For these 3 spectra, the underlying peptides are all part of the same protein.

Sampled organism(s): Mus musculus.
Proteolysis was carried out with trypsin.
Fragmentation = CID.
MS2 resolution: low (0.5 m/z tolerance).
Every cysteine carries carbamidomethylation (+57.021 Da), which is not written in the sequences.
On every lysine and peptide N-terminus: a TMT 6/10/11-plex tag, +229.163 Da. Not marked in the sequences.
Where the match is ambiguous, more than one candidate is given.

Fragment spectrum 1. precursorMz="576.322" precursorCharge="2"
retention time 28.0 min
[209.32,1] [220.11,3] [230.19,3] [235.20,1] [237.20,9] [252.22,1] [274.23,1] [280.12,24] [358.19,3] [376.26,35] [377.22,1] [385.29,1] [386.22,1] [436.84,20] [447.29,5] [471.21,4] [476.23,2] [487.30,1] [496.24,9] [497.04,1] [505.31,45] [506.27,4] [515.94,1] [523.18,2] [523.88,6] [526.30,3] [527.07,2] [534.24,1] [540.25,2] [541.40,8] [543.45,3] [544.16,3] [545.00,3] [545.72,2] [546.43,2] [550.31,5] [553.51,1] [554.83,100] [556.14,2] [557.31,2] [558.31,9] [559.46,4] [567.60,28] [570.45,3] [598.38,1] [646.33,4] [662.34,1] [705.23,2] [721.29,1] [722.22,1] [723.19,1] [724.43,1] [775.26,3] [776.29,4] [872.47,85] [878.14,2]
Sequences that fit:
* FQTVANSR | probable, 95%
Ion assignments: 358.19 y3-H2O, 376.26 y3, 447.29 y4, 505.31 b2, 506.27 b2 13C, 567.60 p-H2O²⁺, 705.23 b4, 776.29 b5, 872.47 b6-H2O

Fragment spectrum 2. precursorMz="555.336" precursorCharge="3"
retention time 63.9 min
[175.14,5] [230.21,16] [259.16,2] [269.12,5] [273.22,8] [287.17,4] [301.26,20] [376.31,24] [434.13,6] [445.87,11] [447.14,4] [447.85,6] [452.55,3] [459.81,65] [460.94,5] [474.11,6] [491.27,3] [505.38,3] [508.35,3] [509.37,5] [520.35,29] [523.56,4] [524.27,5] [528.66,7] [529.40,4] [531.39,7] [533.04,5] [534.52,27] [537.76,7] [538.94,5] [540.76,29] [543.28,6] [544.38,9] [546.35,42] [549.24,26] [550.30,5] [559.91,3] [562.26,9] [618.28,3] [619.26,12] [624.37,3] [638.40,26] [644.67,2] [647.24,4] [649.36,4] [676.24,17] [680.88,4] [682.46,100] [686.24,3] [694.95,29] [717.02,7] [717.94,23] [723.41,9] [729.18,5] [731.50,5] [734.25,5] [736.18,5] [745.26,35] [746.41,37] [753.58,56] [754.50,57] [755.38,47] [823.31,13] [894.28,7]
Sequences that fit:
* APYKPPYLTR | secure, 99%
Ion assignments: 175.14 y1, 259.16 y2-NH3, 273.22 a1, 301.26 b1, 459.81 b4²⁺, 508.35 b5²⁺, 638.40 b7²⁺, 649.36 y5, 682.46 y9²⁺, 694.95 b8²⁺, 745.26 b9²⁺, 746.41 y6

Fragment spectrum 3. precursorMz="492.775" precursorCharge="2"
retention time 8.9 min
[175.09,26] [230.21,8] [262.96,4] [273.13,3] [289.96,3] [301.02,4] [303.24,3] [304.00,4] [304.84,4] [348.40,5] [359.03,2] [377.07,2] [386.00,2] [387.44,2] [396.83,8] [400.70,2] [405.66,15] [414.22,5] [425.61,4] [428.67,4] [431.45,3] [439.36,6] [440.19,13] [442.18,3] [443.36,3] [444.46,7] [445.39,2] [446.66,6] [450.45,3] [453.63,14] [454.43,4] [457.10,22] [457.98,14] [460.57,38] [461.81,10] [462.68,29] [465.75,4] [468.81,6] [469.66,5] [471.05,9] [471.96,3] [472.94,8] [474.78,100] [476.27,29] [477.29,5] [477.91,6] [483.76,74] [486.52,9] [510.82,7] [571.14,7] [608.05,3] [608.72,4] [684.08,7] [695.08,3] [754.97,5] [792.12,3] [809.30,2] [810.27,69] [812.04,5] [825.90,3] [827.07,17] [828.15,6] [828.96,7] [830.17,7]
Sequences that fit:
* ALGHSDR | probable, 85%
* anything else | outside chance, 15%
Ion assignments: 175.09 y1, 289.96 y2, 301.02 b1, 359.03 y3-H2O, 377.07 y3, 405.66 b6²⁺, 414.22 b2, 471.05 b3, 471.96 b3 13C, 483.76 p-H2O²⁺, 571.14 y5, 810.27 b6

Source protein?
MKIAA1400 protein (Pcdh10, Q80TE2).

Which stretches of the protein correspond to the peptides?
FQTVANSR (111-118), ALGHSDR (1004-1010), APYKPPYLTR (1085-1094).

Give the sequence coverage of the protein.
In residues: 25 of 1098, or 2%.